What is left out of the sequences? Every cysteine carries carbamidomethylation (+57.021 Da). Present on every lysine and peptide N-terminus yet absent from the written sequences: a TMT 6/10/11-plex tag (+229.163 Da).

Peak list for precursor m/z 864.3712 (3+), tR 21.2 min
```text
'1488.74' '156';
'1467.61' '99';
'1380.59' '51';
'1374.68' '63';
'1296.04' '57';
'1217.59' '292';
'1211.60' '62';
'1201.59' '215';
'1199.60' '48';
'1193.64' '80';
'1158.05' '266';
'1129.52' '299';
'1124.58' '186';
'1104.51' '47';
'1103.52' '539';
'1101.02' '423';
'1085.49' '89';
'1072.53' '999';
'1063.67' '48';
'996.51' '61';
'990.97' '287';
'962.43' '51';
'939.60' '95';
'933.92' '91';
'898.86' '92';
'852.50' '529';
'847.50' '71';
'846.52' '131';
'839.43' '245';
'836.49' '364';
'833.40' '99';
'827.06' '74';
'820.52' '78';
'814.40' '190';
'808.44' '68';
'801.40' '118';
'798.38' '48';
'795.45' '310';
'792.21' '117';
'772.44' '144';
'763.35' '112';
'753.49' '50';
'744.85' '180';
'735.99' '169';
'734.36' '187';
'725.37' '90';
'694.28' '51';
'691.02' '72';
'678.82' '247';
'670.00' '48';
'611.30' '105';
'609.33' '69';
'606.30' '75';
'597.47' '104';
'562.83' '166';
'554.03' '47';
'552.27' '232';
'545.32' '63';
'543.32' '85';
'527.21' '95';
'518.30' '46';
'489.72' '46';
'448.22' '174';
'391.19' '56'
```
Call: SGGNSYGSGGASYNPGSHGGYGGGSGGG
Confidence: 0.99
Molecular formula: C103[13C]4H152N33[15N]O42 | Monoisotopic mass: 2590.0908 Da | Precursor error: +0.4 ppm | Intensity explained: 71% | Cleavages seen: 16 of 27 | Order taken from the database: S1-N4, S5-Y6, G10-A11, P15-H18
Peak identities: 391.19: y6, 448.22: y7, 543.32: y14-H2O²⁺, 545.32: b4, 552.27: y14²⁺, 562.83: b11²⁺, 606.30: b12²⁺, 609.33: y15²⁺, 611.30: y8, 691.02: y16²⁺, 725.37: y10, 734.36: y17²⁺, 735.99: b14-H2O²⁺, 744.85: b14²⁺, 795.45: b6, 798.38: y19²⁺, 827.06: y20²⁺, 852.50: b7, 898.86: y22²⁺, 933.92: b18²⁺, 939.60: b8, 962.43: b19²⁺, 990.97: b20²⁺, 996.51: b9, 1063.67: b21-H2O²⁺, 1072.53: b21²⁺, 1085.49: y14-H2O, 1101.02: b22²⁺, 1103.52: y14, 1104.51: y14 13C, 1124.58: b11, 1158.05: b24²⁺, 1193.64: b12-H2O, 1199.60: y15-H2O, 1201.59: b25²⁺, 1211.60: b12, 1217.59: y15, 1374.68: b13, 1380.59: y16, 1467.61: y17, 1488.74: b14

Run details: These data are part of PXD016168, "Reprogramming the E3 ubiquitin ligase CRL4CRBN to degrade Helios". The sample was sourced from Homo sapiens. Conditions of this sample: run type: fraction series; strain: Jurkat; material: cells; health: T-cell acute lymphoblastic leukemia cell line; time: 4 hours; tmt channels: vehicle (DMSO) x3, ALV1 1 µM, ALV2 1 µM; fraction: 15. Proteins were digested with trypsin. Instrument = Orbitrap Fusion Lumos; fragmentation = CID. Fragment m/z values are accurate only to about 0.5.